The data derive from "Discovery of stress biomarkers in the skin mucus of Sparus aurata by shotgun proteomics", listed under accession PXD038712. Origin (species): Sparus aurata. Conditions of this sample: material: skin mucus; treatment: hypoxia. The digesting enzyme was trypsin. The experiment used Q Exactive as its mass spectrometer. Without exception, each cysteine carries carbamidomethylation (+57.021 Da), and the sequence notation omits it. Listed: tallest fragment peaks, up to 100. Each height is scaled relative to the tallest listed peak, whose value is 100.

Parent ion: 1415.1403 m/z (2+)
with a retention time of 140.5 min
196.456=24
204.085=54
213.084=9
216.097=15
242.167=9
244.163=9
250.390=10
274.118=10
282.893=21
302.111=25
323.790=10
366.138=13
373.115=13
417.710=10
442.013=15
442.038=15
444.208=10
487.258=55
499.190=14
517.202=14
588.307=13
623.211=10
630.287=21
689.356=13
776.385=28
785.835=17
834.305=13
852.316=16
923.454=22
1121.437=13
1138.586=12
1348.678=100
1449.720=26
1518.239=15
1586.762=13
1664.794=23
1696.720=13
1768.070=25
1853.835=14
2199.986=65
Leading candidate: DWSQLPDCYSQTPGGTLFSTTPGGTR
Confidence: very likely
Mods: only the fixed ones
Theoretical neutral mass: 2828.2712 Da
Error: -1.8 ppm
Explained intensity: 57%
Source protein: Eukaryotic translation initiation factor 4E binding protein 3, like (EIF4EBP3, A0A671YZE6)
Residues: 23-48
Observed mass: 2828.266 Da
Residues the ladder does not order: D1-W2, S3-Q4, P6-Y9, S10-Q11, P13-L17, P22-R26
Fragment assignments: 213.084 is internal PD | 216.097 is internal SQ | 274.118 is a2 | 302.111 is b2 | 373.115 is internal PDC | 487.258 is y5 | 499.190 is b4-H2O | 517.202 is b4 | 588.307 is y6 | 623.211 is internal PDCYS | 630.287 is b5 | 689.356 is y7 | 776.385 is y8 | 923.454 is y9 | 1348.678 is y14 | 1449.720 is y15 | 1664.794 is y17 | 2199.986 is y21